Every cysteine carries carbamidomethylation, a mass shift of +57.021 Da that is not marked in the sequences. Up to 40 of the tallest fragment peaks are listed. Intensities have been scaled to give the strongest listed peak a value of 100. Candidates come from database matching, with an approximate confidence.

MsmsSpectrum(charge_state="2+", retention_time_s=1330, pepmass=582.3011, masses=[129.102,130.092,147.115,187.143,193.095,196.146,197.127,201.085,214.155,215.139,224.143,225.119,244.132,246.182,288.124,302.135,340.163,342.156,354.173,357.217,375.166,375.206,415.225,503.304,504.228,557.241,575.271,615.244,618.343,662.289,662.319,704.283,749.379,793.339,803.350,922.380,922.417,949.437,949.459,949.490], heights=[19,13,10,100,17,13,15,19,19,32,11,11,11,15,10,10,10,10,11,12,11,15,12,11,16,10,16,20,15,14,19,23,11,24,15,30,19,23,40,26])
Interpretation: TLAEMDKEVK (confidence 99%)
PTMs: none; Theoretical neutral mass: 1162.5904 Da; Matched intensity: 38%; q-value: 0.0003; Protein: Coiled-coil domain-containing protein 40 (Ccdc40, Q8BI79); Protein positions: 744-753; Precursor neutral mass: 1162.588 Da
Fragment matches:
* 147.12 = y1
* 246.18 = y2
* 618.34 = y5
* 749.38 = y6
* 949.46 = y8
* 215.14 = b2
* 415.23 = b4
* 129.10 = y1-18
* 357.22 = y3-18
* 197.13 = b2-18
* 187.14 = a2

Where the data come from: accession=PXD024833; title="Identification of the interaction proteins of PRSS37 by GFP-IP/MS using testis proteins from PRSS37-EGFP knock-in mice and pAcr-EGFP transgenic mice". Sampled organism(s): Mus musculus. The sample: material: testis; genotype: pAcr-EGFP transgenic; extract: anti-GFP immunoprecipitation. The proteins were cleaved with trypsin. The instrument in this experiment was TripleTOF 5600.